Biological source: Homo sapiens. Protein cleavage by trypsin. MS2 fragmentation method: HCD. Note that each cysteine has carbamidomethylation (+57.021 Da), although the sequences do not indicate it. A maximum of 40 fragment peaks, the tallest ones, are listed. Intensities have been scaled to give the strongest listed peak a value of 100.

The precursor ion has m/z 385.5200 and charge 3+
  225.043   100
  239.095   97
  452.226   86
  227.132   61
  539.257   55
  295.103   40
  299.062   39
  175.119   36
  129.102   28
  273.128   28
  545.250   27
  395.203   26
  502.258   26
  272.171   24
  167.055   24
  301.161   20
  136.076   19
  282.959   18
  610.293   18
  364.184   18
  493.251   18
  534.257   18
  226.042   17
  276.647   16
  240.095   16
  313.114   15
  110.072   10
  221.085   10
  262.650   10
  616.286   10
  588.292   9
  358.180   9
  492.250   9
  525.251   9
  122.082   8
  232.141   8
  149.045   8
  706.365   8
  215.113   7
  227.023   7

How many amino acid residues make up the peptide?
Residues: 11.

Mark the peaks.
175.119 y1, 232.141 y2, 395.203 y3, 452.226 y4, 539.257 y5, 610.293 y6, 534.257 y10++, 301.161 b3, 545.250 b5, 273.128 b5++, 616.286 b6, 215.113 y2-NH3, 502.258 y10-CH4SO++, 525.251 y10-H2O++, 588.292 a6, 364.184 parent-CH4SO+++, 136.076 immonium Y

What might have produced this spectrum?
SGRPM[Oxidation]ASGYGR, strong, 90%

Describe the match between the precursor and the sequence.
Expected m/z 385.5172; deviation +7.2 ppm.

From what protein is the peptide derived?
A-kinase anchor protein 8-like (AKAP8L, Q9ULX6), residues 189 to 199.